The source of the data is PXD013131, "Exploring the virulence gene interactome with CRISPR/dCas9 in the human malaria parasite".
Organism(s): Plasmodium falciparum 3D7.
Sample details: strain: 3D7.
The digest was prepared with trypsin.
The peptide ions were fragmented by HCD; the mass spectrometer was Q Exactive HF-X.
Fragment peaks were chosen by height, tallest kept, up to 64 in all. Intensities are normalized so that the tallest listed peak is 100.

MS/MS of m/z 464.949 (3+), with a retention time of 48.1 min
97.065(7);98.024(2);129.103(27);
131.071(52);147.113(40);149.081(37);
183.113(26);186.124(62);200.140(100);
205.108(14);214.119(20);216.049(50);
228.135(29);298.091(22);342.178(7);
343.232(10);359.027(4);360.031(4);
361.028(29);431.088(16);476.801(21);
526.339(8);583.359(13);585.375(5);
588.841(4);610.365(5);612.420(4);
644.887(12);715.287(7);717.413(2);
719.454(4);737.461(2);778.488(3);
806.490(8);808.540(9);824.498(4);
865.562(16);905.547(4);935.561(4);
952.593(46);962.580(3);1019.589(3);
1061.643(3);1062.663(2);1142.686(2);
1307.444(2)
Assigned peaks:
147.113 y(1)
343.232 y(3)
612.420 y(5)
808.540 y(7)
865.562 y(8)
952.593 y(9)
476.801 y(9)++
526.339 y(10)++
583.359 y(11)++
228.135 b(2)
342.178 b(3)
129.103 y(1)-H2O
935.561 y(9)-NH3
200.140 a(2)
186.124 NV-CO internal
214.119 NV internal
Best match: NLNVSGPVRLPVK, high
Elemental formula: C62H109N19O17 | Bond coverage: 8 of 12 | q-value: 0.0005 | Protein: Small ribosomal subunit protein uS10 (PF3D7_1003500, Q8IK02) | Location: 46-58 | Species: Plasmodium falciparum